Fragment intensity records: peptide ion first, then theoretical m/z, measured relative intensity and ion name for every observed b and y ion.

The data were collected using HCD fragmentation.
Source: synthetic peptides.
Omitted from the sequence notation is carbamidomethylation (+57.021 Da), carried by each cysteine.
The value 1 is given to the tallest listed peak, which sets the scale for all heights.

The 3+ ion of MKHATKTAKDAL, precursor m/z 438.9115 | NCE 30
132.10 0.30 y1
203.14 0.08 y2
260.14 0.29 b2
349.19 0.27 b6++
373.72 0.08 y7++
397.20 0.09 b3
424.25 0.10 y8++
446.26 0.17 y4
459.77 0.17 y9++
468.24 0.06 b4
499.28 0.09 b9++
517.30 0.28 y5
528.30 1.00 y10++
569.29 0.08 b5
592.34 0.58 y11++
618.35 0.39 y6
697.38 0.07 b6
746.44 0.04 y7
847.49 0.12 y8
918.53 0.08 y9

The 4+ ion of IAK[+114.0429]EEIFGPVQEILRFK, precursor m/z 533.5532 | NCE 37
147.11 0.18 y1
185.13 0.12 b2
226.15 0.07 y5+++
294.18 0.11 y2
377.23 0.15 y9+++
427.27 0.14 b3
450.28 0.23 y3
467.28 0.11 y7++
516.81 0.08 y8++
556.31 0.08 b4
563.37 0.35 y4
565.34 0.49 y9++
593.85 0.64 y10++
667.39 0.44 y11++
676.45 0.42 y5
685.35 0.33 b5
788.45 0.10 y13++
798.44 0.24 b6
805.49 0.69 y6
933.55 1.00 y7
1032.62 0.39 y8
1186.69 0.13 y10

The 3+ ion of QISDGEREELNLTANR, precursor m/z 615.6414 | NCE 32
175.12 0.07 y1
242.15 0.06 b2
289.16 0.01 y2
329.18 0.01 b3
360.20 0.10 y3
461.25 0.23 y4
574.33 0.10 y5
608.33 0.05 y10++
672.85 0.02 y11++
688.37 0.12 y6
692.84 0.05 b12++
701.36 0.41 y12++
758.87 0.21 y13++
801.46 0.04 y7
802.39 1.00 y14++
858.93 0.08 y15++
915.42 0.01 b8
930.50 0.02 y8
1059.54 0.02 y9

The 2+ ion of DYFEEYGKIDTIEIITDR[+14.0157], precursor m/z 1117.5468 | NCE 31
189.13 0.41 y1
279.10 0.37 b2
405.21 0.09 y3
426.17 0.33 b3
518.29 0.13 y4
555.21 0.31 b4
631.38 0.11 y5
684.25 0.34 b5
760.42 0.24 y6
775.92 0.23 y13++
840.45 0.21 y14++
847.31 0.08 b6
873.50 0.13 y7
904.97 0.12 y15++
974.55 0.33 y8
978.50 0.29 y16++
1060.03 0.27 y17++
1089.58 0.92 y9
1145.52 0.31 b9
1202.66 1.00 y10
1330.76 0.24 y11
1387.78 0.74 y12
1550.84 0.33 y13
1679.89 0.11 y14

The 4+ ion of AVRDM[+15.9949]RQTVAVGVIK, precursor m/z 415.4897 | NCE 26
147.11 0.14 y1
171.11 0.05 b2
208.65 0.02 y4++
258.18 0.05 y5++
260.20 0.21 y2
291.82 0.02 b7+++
293.70 0.02 y6++
325.50 0.09 b8+++
359.27 0.04 y3
373.19 0.01 b6++
416.29 0.66 y4
437.22 0.07 b7++
442.24 0.08 b4
487.75 0.49 b8++
496.95 0.03 y13+++
515.36 0.20 y5
529.97 0.02 y14+++
537.28 0.40 b9++
572.80 1.00 b10++
586.39 0.25 y6
622.33 0.05 b11++
650.84 0.05 b12++

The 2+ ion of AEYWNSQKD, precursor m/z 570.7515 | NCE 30
134.04 0.04 y1
201.09 1.00 b2
262.14 0.34 y2
364.15 0.24 b3
389.18 0.03 y6++
390.20 0.08 y3
470.71 0.25 y7++
477.23 0.33 y4
550.23 0.08 b4
591.27 0.74 y5
664.27 0.02 b5
777.35 0.67 y6
940.42 0.80 y7
1069.46 0.05 y8

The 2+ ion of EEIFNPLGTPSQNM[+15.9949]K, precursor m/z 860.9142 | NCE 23
147.11 0.03 y1
259.09 0.15 b2
294.15 0.03 y2
372.18 0.23 b3
408.19 0.07 y3
519.24 0.11 b4
536.25 0.03 y4
544.77 0.13 y10++
601.80 0.11 y11++
623.28 0.02 y5
633.29 0.30 b5
675.33 0.11 y12++
720.33 0.69 y6
730.34 0.03 b6
731.87 0.10 y13++
821.38 0.16 y7
878.40 0.43 y8
900.45 0.07 b8
991.49 0.07 y9
1001.49 0.18 b9
1088.54 1.00 y10
1185.58 0.02 b11
1202.58 0.23 y11
1349.65 0.10 y12

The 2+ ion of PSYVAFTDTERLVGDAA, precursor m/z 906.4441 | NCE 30
161.09 0.08 y2
185.09 0.43 b2
348.16 1.00 b3
447.22 0.44 b4
518.26 0.32 b5
634.30 0.11 b11++
665.33 0.12 b6
690.84 0.13 b12++
701.39 0.11 y7
740.38 0.05 b13++
826.40 0.14 b15++
830.44 0.07 y8
881.40 0.04 b8
931.48 0.32 y9
1046.51 0.26 y10
1147.56 0.62 y11
1267.60 0.04 b11
1294.63 0.80 y12
1365.66 0.93 y13
1380.68 0.09 b12
1464.73 0.23 y14
1479.75 0.04 b13
1627.80 0.10 y15
1651.80 0.03 b15
1714.83 0.06 y16

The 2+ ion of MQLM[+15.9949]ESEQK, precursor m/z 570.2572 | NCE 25
147.11 0.07 y1
260.11 0.73 b2
275.17 0.08 y2
373.19 0.14 b3
404.21 0.03 y3
440.71 0.08 y7++
491.25 0.10 y4
504.74 0.15 y8++
520.23 0.05 b4
620.29 0.15 y5
649.27 0.05 b5
767.32 0.31 y6
865.34 0.02 b7
880.41 1.00 y7
993.40 0.03 b8
1008.47 0.12 y8

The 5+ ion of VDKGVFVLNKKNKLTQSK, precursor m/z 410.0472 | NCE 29
147.11 0.30 y1
215.10 0.04 b2
232.13 0.01 y4++
234.14 0.20 y2
250.15 0.02 b5++
288.67 0.02 y5++
323.68 0.02 b6++
343.20 0.07 b3
352.72 0.04 y6++
358.89 0.01 y9+++
362.20 0.08 y3
396.91 0.09 y10+++
400.22 0.30 b4
409.74 0.23 y7++
410.25 0.42 b11+++
434.60 0.78 y11+++
463.25 0.49 y4
467.62 0.61 y12+++
473.79 0.19 y8++
499.29 0.23 b5
516.65 0.50 y13+++
537.84 0.28 y9++
549.67 0.02 y14+++
568.68 0.41 y15+++
576.34 0.24 y5
594.86 0.83 y10++
611.38 0.02 y16+++
646.36 0.30 b6
651.40 1.00 y11++
700.93 0.23 y12++
704.43 0.06 y6
774.47 0.20 y13++
818.47 0.12 y7
946.57 0.10 y8
1074.66 0.01 y9

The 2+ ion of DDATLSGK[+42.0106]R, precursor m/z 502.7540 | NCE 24
175.12 0.04 y1
231.06 0.32 b2
301.68 0.03 y5++
302.10 0.28 b3
345.22 0.02 y2
352.21 0.03 y6++
387.73 0.06 y7++
402.25 0.31 y3
403.15 0.27 b4
489.28 1.00 y4
516.23 0.05 b5
602.36 0.70 y5
603.26 0.03 b6
703.41 0.44 y6
774.45 0.16 y7

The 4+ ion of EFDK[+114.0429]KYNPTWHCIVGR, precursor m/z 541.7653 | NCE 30
175.12 0.02 y1
232.14 0.05 y2
302.67 0.03 y5++
331.21 0.09 y3
371.19 0.12 y6++
375.86 0.20 y9+++
444.29 0.09 y4
463.22 0.01 b6++
464.23 0.14 y7++
514.76 0.15 y8++
520.25 0.06 b7++
563.28 1.00 y9++
591.64 0.04 y13+++
604.32 0.23 y5
620.31 0.11 y10++
629.98 0.16 y14+++
679.00 0.05 y15+++
701.84 0.05 y11++
741.38 0.16 y6
925.44 0.01 b6
927.46 0.08 y7
1028.51 0.02 y8
1039.48 0.02 b7
1125.56 0.01 y9

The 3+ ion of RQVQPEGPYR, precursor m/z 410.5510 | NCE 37
175.12 0.33 y1
218.12 0.09 y3++
285.17 0.90 b2
338.18 0.11 y2
384.24 0.96 b3
435.24 0.20 y3
492.26 1.00 y4
512.29 0.57 b4
621.30 0.24 y5
718.35 0.58 y6

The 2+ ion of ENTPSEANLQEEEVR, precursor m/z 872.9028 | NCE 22
175.12 0.07 y1
244.09 0.06 b2
274.19 0.05 y2
345.14 0.13 b3
403.23 0.05 y3
532.27 0.07 y4
658.27 0.03 b6
661.32 0.12 y5
700.84 1.00 y12++
729.30 0.03 b7
751.36 0.31 y13++
789.37 0.15 y6
808.38 0.01 y14++
843.35 0.02 b8
902.46 0.09 y7
956.43 0.03 b9
1016.50 0.16 y8
1084.49 0.02 b10
1087.54 0.18 y9
1216.58 0.05 y10
1303.61 0.03 y11
1400.67 0.24 y12
1501.71 0.02 y13
1570.69 0.01 b14